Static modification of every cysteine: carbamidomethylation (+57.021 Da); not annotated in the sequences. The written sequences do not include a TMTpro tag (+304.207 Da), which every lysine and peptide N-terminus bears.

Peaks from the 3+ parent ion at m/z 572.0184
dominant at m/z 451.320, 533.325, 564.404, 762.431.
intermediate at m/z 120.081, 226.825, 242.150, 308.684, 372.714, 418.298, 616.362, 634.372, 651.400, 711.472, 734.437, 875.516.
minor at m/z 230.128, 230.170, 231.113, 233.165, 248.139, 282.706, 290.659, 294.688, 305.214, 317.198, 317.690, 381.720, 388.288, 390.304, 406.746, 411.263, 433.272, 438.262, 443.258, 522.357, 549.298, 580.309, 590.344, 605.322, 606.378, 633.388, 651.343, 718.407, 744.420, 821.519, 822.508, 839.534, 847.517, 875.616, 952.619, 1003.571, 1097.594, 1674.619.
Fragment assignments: y1 +K = 451.320 | y2 +L = 564.404 | y2^2 = 282.706 | y3 +F = 711.472 | y4 +Q = 839.534 | y5 +I = 952.619 | b1 +L = 418.298 | b2 +D = 533.325 | b3 +T = 634.372 | b4 +Q = 762.431 | b5 +I = 875.516 | b6 +Q = 1003.571 | y4-H2O = 821.519 | y4-NH3 = 822.508 | b3-H2O = 616.362 | b4-H2O = 744.420 | a1 = 390.304 | a3 = 606.378 | a4 = 734.437 | a5 = 847.517 | int(QI) = 242.150 | F immonium = 120.081 | intact tag = 305.214
Possible sequences:
1. LDTQIQFLK [firm]
Modified residues: only the fixed ones | Monoisotopic mass: 1713.0322 Da | Mass error: +0.7 ppm | Cleavages seen: 8 of 8 | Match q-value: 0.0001 | Protein: ATP-dependent DNA helicase RecG (recG, Q6MKR1) | Precursor neutral mass: 1713.033 Da | Order taken from the database: none

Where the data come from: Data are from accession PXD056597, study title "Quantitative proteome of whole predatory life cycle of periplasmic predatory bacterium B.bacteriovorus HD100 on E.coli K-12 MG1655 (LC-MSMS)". The origin of the sample is Bdellovibrio bacteriovorus HD100. Proteolysis was carried out with trypsin. The data come from Orbitrap Fusion Lumos.